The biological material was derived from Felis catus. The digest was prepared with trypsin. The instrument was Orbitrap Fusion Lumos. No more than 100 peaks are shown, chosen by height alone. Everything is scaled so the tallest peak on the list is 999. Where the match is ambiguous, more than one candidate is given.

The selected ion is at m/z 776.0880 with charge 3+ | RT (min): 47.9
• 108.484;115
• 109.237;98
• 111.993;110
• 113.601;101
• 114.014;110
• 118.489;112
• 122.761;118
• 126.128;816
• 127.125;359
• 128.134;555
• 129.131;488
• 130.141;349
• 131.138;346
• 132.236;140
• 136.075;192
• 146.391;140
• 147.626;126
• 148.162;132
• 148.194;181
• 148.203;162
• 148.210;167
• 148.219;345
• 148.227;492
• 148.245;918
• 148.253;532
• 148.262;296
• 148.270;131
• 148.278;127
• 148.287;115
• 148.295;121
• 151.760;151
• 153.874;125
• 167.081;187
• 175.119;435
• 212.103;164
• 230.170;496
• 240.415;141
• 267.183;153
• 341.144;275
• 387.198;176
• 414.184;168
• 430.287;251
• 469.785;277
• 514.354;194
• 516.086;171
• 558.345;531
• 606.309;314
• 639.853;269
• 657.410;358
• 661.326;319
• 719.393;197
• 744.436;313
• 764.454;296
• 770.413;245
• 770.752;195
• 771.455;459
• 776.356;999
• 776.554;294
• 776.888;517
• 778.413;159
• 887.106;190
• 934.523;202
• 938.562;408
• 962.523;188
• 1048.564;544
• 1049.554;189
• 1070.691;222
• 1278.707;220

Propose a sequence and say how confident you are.
[+229.1629]-SIQVNYNPNEPPK[+229.1629]PN[+0.9840]R (0.98)

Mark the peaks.
175.12  y1
387.20  y3
938.56  y6
469.79  y6++
1278.71  y9
639.85  y9++
778.41  y11++
430.29  b2
558.35  b3
657.41  b4
771.46  b5
934.52  b6
1048.56  b7
770.41  precursor-NH3+++
341.14  internal-PNE
764.45  internal-PPK[+229.1629]PN[+0.9840]
136.08  imm(Y)
230.17  intact tag
126.13  tag reporter
127.13  tag reporter
128.13  tag reporter
129.13  tag reporter
130.14  tag reporter
131.14  tag reporter
770.75  precursor-NH3+++ 13C

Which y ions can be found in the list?
y1, y3, y6, y9 and y11.

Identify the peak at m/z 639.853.
Identity of m/z 639.853: y9++ - the last 9 residues (PNEPPKPNR), charge 2+.

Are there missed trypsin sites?
It has none.

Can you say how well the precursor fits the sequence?
We calculate m/z 776.0900, so the error is -2.6 ppm.